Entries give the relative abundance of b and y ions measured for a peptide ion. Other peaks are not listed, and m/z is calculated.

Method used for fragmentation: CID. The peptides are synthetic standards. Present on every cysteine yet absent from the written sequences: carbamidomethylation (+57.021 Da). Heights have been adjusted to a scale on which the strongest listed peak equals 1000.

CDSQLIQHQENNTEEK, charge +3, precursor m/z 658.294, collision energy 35
203.103		2 <y(3) 2+>
276.065		156 <b(2)>
276.155		156 <y(2)>
363.097		48 <b(3)>
367.669		2 <y(6) 2+>
405.198		10 <y(3)>
432.191		4 <y(7) 2+>
491.155		46 <b(4)>
491.724		20 <b(8) 2+>
496.220		8 <y(8) 2+>
506.246		22 <y(4)>
555.753		44 <b(9) 2+>
564.749		257 <y(9) 2+>
604.240		77 <b(5)>
620.275		296 <b(10) 2+>
620.289		296 <y(5)>
628.779		137 <y(10) 2+>
677.296		15 <b(11) 2+>
685.321		315 <y(11) 2+>
717.324		56 <b(6)>
734.318		89 <b(12) 2+>
734.332		89 <y(6)>
741.863		282 <y(12) 2+>
784.842		19 <b(13) 2+>
805.892		137 <y(13) 2+>
845.382		26 <b(7)>
849.363		1000 <b(14) 2+>
849.408		1000 <y(14) 2+>
863.374		77 <y(7)>
906.922		130 <y(15) 2+>
913.884		26 <b(15) 2+>
982.441		12 <b(8)>
991.433		61 <y(8)>
1110.500		5 <b(9)>
1128.492		42 <y(9)>
1239.542		12 <b(10)>
1256.550		15 <y(10)>
1353.585		2 <b(11)>
1369.634		1 <y(11)>
1482.718		1 <y(12)>
1568.676		1 <b(13)>

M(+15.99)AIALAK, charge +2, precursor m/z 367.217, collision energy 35
147.113		114 <y(1)>
218.150		307 <y(2)>
219.080		338 <b(2)>
258.181		43 <y(5) 2+>
331.234		182 <y(3)>
332.164		426 <b(3)>
402.271		822 <y(4)>
403.201		202 <b(4)>
515.355		1000 <y(5)>
516.285		232 <b(5)>
586.392		259 <y(6)>
587.322		143 <b(6)>

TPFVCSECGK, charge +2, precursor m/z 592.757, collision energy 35
199.108		38 <b(2)>
204.134		16 <y(2)>
346.176		192 <b(3)>
364.165		94 <y(3)>
370.639		36 <y(6) 2+>
420.173		17 <y(7) 2+>
445.245		157 <b(4)>
493.208		30 <y(4)>
493.707		307 <y(8) 2+>
542.234		692 <y(9) 2+>
580.240		189 <y(5)>
605.275		25 <b(5)>
692.307		11 <b(6)>
740.270		1000 <y(6)>
821.350		51 <b(7)>
839.339		397 <y(7)>
981.380		24 <b(8)>
986.407		343 <y(8)>
1038.402		15 <b(9)>
1083.460		17 <y(9)>

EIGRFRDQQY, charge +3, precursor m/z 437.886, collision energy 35
182.081		1000 <y(1)>
243.134		15 <b(2)>
300.155		2 <b(3)>
302.166		11 <b(5) 2+>
310.140		72 <y(2)>
355.167		10 <y(5) 2+>
380.217		14 <b(6) 2+>
428.701		174 <y(6) 2+>
438.198		10 <y(3)>
456.257		3 <b(4)>
501.759		369 <b(8) 2+>
506.752		10 <y(7) 2+>
535.262		154 <y(8) 2+>
553.225		15 <y(4)>
565.789		337 <b(9) 2+>
591.804		5 <y(9) 2+>
603.325		7 <b(5)>
709.326		1 <y(5)>
759.426		1 <b(6)>
856.395		2 <y(6)>
874.453		1 <b(7)>
1002.512		1 <b(8)>

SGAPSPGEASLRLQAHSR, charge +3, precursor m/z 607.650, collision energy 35
175.119		3 <y(1)>
200.109		2 <y(3) 2+>
216.098		44 <b(3)>
262.151		8 <y(2)>
313.151		11 <b(4)>
356.198		4 <y(6) 2+>
399.210		4 <y(3)>
400.183		19 <b(5)>
434.249		7 <y(7) 2+>
470.247		6 <y(4)>
490.791		12 <y(8) 2+>
497.235		14 <b(6)>
534.307		20 <y(9) 2+>
554.257		16 <b(7)>
569.826		36 <y(10) 2+>
598.306		113 <y(5)>
612.323		2 <b(13) 2+>
634.347		11 <y(11) 2+>
662.858		21 <y(12) 2+>
676.352		7 <b(14) 2+>
683.299		7 <b(8)>
711.384		209 <y(13) 2+>
711.390		209 <y(6)>
711.870		230 <b(15) 2+>
754.900		108 <y(14) 2+>
780.400		13 <b(16) 2+>
803.426		1000 <y(15) 2+>
823.916		5 <b(17) 2+>
838.945		20 <y(16) 2+>
841.369		6 <b(10)>
867.456		7 <y(17) 2+>
867.491		7 <y(7)>
954.453		5 <b(11)>
980.575		2 <y(8)>
1067.607		5 <y(9)>
1110.554		1 <b(12)>
1138.644		1 <y(10)>
1422.734		1 <b(15)>

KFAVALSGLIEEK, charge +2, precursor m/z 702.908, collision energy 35
276.155		192 <y(2)>
276.171		192 <b(2)>
315.702		3 <b(6) 2+>
347.208		65 <b(3)>
359.218		19 <b(7) 2+>
388.213		20 <y(7) 2+>
405.198		69 <y(3)>
444.271		10 <b(9) 2+>
444.755		10 <y(8) 2+>
446.276		216 <b(4)>
480.274		3 <y(9) 2+>
517.313		185 <b(5)>
518.282		128 <y(4)>
529.808		13 <y(10) 2+>
565.327		11 <y(11) 2+>
565.334		11 <b(11) 2+>
630.397		323 <b(6)>
631.366		148 <y(5)>
638.861		23 <y(12) 2+>
688.388		334 <y(6)>
717.429		139 <b(7)>
774.451		52 <b(8)>
775.420		638 <y(7)>
887.535		129 <b(9)>
888.504		597 <y(8)>
959.541		993 <y(9)>
1000.619		240 <b(10)>
1058.609		350 <y(10)>
1129.646		1000 <y(11)>
1129.662		1000 <b(11)>
1258.704		161 <b(12)>
1276.715		658 <y(12)>

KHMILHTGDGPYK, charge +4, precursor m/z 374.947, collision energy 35
133.072		4 <b(3) 3+>
133.584		13 <b(2) 2+>
147.113		208 <y(1)>
199.104		22 <b(3) 2+>
204.118		712 <y(3) 2+>
208.461		11 <b(5) 3+>
232.629		726 <y(4) 2+>
254.148		39 <b(6) 3+>
255.646		52 <b(4) 2+>
266.161		136 <b(2)>
287.830		139 <b(7) 3+>
290.142		46 <y(5) 2+>
292.140		251 <y(8) 3+>
306.837		130 <b(8) 3+>
310.176		1000 <y(2)>
312.189		58 <b(5) 2+>
345.180		290 <b(9) 3+>
364.187		365 <b(10) 3+>
369.177		67 <y(7) 2+>
396.538		34 <b(11) 3+>
397.202		101 <b(3)>
407.229		568 <y(3)>
411.210		559 <y(11) 3+>
431.242		7 <b(7) 2+>
437.706		70 <y(8) 2+>
456.896		178 <y(12) 3+>
464.250		490 <y(4)>
494.248		911 <y(9) 2+>
510.286		76 <b(4)>
517.266		91 <b(9) 2+>
545.777		339 <b(10) 2+>
550.790		225 <y(10) 2+>
579.277		297 <y(5)>
594.303		134 <b(11) 2+>
616.311		79 <y(11) 2+>
623.370		9 <b(5)>
636.299		197 <y(6)>
684.840		1 <y(12) 2+>
737.346		45 <y(7)>
760.429		5 <b(6)>
874.405		4 <y(8)>
918.498		5 <b(8)>

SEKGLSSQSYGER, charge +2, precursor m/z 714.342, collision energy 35
217.082		9 <b(2)>
304.162		14 <y(2)>
345.177		43 <b(3)>
361.183		87 <y(3)>
370.172		3 <y(6) 2+>
402.198		77 <b(4)>
409.206		5 <b(8) 2+>
452.722		3 <b(9) 2+>
457.204		19 <y(8) 2+>
515.282		280 <b(5)>
524.246		99 <y(4)>
534.254		5 <b(10) 2+>
542.257		21 <y(10) 2+>
602.314		132 <b(6)>
606.304		843 <y(11) 2+>
611.278		206 <y(5)>
670.826		84 <y(12) 2+>
689.346		56 <b(7)>
739.337		111 <y(6)>
817.405		75 <b(8)>
826.369		372 <y(7)>
904.437		34 <b(9)>
913.401		942 <y(8)>
1026.485		214 <y(9)>
1067.500		68 <b(10)>
1083.506		1000 <y(10)>
1124.522		14 <b(11)>
1211.601		52 <y(11)>
1253.564		89 <b(12)>
1340.644		1 <y(12)>

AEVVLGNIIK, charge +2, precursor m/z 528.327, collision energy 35
147.113		1 <y(1)>
201.087		198 <b(2)>
260.197		62 <y(2)>
300.155		260 <b(3)>
329.218		1 <y(6) 2+>
373.281		24 <y(3)>
378.753		4 <y(7) 2+>
399.224		248 <b(4)>
428.287		160 <y(8) 2+>
487.324		75 <y(4)>
492.808		13 <y(9) 2+>
512.308		632 <b(5)>
544.345		1000 <y(5)>
569.329		55 <b(6)>
657.429		593 <y(6)>
683.372		14 <b(7)>
756.498		498 <y(7)>
796.456		70 <b(8)>
855.566		414 <y(8)>
909.540		185 <b(9)>
984.609		1 <y(9)>

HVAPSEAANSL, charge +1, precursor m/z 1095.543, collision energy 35
308.172		16 <b(3)>
333.177		7 <y(3)>
475.251		18 <y(5)>
492.257		17 <b(5)>
604.294		39 <y(6)>
621.299		123 <b(6)>
691.326		11 <y(7)>
692.336		157 <b(7)>
763.373		203 <b(8)>
788.378		923 <y(8)>
859.416		1000 <y(9)>
877.416		335 <b(9)>
958.484		15 <y(10)>
964.448		242 <b(10)>

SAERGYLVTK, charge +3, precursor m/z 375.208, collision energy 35
147.113		8 <y(1)>
159.076		93 <b(2)>
174.118		14 <y(3) 2+>
222.614		8 <b(4) 2+>
230.660		24 <y(4) 2+>
248.160		23 <y(2)>
312.192		3 <y(5) 2+>
332.656		29 <b(6) 2+>
347.229		114 <y(3)>
389.198		20 <b(7) 2+>
418.753		34 <y(7) 2+>
438.732		4 <b(8) 2+>
444.220		5 <b(4)>
460.313		67 <y(4)>
483.274		1000 <y(8) 2+>
489.256		8 <b(9) 2+>
501.242		4 <b(5)>
518.793		164 <y(9) 2+>
623.376		3 <y(5)>
664.305		27 <b(6)>
680.398		4 <y(6)>
777.389		8 <b(7)>
876.457		2 <b(8)>